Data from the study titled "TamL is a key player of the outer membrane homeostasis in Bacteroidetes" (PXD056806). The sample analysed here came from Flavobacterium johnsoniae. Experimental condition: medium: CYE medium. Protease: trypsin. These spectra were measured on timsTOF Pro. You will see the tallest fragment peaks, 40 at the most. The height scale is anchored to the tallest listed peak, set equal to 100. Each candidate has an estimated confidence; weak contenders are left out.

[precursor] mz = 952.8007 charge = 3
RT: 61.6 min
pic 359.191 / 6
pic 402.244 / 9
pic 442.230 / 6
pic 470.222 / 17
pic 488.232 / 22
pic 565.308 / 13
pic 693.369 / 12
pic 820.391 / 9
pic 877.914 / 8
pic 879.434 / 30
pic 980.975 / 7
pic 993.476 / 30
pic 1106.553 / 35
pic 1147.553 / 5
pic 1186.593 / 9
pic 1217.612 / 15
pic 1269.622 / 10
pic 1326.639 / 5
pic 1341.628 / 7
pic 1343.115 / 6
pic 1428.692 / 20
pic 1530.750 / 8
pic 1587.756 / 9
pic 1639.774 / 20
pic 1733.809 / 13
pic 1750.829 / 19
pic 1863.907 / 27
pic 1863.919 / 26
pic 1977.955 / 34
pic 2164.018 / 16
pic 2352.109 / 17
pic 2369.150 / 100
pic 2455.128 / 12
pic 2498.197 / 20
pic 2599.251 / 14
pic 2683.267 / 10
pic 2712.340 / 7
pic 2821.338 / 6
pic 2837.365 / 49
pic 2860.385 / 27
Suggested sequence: GSLTEPNIKYNPDTGYLNGEQYNIR
Assignment confidence: 99%
Explained intensity: 79%; Bonds covered: 14 of 24; Protein: TonB-dependent Receptor Plug Domain (SAMN05444388_10978, A0A1M5S0F2); Protein positions: 337-361; Observed mass: 2855.380 Da; Termini: one end was not made by the enzyme; Order not shown by the fragments: G1-S2, P6-N11, P12-T14, G19-E20, N23-I24
Ion assignments: 359.19 b4, 402.24 y3, 470.22 b5-H2O, 488.23 b5, 565.31 y4, 693.37 y5, 820.39 y14++, 879.43 y7, 980.98 b18-NH3++, 993.48 y8, 1106.55 y9, 1217.61 b11, 1269.62 y10, 1326.64 y11, 1341.63 b24++, 1428.69 p++, 1530.75 b14, 1587.76 b15, 1639.77 y14, 1733.81 b16-NH3, 1750.83 b16, 1863.91 b17, 1977.96 b18, 2164.02 b20, 2352.11 y20-NH3, 2369.15 y20, 2455.13 b22, 2498.20 y21, 2599.25 y22, 2712.34 y23